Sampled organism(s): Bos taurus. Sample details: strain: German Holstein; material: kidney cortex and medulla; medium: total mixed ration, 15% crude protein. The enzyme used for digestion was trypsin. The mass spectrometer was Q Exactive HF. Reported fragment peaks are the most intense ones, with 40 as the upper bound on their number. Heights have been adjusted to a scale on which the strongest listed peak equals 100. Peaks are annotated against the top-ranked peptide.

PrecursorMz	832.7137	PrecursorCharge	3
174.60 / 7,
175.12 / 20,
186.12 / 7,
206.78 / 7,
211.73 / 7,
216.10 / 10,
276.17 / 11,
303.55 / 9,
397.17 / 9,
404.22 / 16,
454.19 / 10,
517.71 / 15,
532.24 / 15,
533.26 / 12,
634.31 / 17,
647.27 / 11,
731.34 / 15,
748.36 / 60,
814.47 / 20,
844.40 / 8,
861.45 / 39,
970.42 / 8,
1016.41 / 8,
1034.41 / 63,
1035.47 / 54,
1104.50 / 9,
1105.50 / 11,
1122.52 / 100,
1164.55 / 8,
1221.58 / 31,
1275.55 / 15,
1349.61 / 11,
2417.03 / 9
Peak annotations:
ion	m/z
y(1)	175.12
y(2)	276.17
y(3)	404.22
y(4)	533.26
y(5)	634.31
y(6)	748.36
y(7)	861.45
y(8)	1035.47
y(9)	1122.52
y(10)	1221.58
b(5)	532.24
b(6)	647.27
b(10)	1034.41
b(12)	1275.55
y(6)-NH3	731.34
y(7)-NH3	844.40
y(9)-H2O	1104.50
y(9)-NH3	1105.50
b(10)-H2O	1016.41
int NT	216.10
Likeliest peptide: LAEAM[Oxidation]DSGQDLQVSC[Propionamide]LNTEQTR
Posterior probability: 0.99
Alternative assignments: none
Modified residues: oxidation on M5 and propionamide on C15
Molecular formula: C99H166N30O41S2
Calculated mass: 2495.1268 Da
Share of listed intensity explained: 81%
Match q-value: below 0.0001
Taxon: Bos taurus